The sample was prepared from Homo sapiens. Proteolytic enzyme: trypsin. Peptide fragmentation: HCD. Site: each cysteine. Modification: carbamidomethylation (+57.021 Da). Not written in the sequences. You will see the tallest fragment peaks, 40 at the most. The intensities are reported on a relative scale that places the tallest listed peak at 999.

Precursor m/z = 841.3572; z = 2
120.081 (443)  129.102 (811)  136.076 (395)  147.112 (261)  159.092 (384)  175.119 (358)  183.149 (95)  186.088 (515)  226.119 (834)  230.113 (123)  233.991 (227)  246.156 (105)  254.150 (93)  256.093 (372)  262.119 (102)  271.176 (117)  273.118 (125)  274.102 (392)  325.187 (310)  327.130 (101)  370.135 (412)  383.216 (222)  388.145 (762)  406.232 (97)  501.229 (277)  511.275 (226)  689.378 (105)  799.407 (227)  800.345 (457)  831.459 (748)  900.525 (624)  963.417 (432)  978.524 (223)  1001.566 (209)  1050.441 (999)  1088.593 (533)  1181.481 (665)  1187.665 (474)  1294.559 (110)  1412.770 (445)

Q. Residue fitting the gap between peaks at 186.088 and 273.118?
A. For a gap of 87.030, the match is serine (S), with residue mass 87.032.

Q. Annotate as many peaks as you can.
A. 175.12 [y1], 246.16 [y2], 383.22 [y3], 511.28 [y4], 800.35 [y6], 963.42 [y7], 1050.44 [y8], 1181.48 [y9], 1294.56 [y10], 186.09 [b2], 273.12 [b3], 388.15 [b4], 501.23 [b5], 370.14 [b4-H2O], 256.09 [internal ASD-H2O], 274.10 [internal ASD], 136.08 [imm(Y)]

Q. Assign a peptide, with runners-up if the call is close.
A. {"(+43.01)-AASDLMSYCEQHAR": 0.99}

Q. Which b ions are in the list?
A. b2, b3, b4 and b5.

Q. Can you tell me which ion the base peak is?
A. Ion y8 is the peak at m/z 1050.441: the last 8 residues (SYCEQHAR), charge 1+.

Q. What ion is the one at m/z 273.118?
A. The ion b3 accounts for m/z 273.118: the first 3 residues (AAS), charge 1+.